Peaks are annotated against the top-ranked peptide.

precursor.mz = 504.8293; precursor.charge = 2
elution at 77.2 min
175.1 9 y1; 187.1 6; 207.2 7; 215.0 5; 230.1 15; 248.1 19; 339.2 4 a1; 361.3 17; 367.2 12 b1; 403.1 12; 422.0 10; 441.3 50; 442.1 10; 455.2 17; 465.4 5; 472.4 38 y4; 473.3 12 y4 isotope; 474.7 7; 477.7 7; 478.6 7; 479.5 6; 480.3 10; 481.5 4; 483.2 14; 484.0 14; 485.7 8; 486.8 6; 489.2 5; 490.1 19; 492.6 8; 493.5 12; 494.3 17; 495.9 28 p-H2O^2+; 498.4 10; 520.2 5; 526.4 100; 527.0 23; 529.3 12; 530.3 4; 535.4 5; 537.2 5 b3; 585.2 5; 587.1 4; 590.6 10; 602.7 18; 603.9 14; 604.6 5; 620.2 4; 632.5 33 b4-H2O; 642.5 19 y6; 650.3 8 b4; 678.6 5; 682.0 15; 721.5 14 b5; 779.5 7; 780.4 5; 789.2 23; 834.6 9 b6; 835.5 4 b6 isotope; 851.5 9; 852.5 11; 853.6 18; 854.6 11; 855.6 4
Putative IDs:
* (+229.16)-HAVIALR [leaning, 80%]
Neutral mass: 1007.644 Da

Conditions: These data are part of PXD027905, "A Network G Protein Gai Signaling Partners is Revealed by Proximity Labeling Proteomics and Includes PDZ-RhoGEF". The sample originates from Homo sapiens. Peptides were produced with trypsin as the protease. Fragmentation by CID; spectra measured on Orbitrap Fusion. Expect fragment mass errors of up to 0.5 m/z.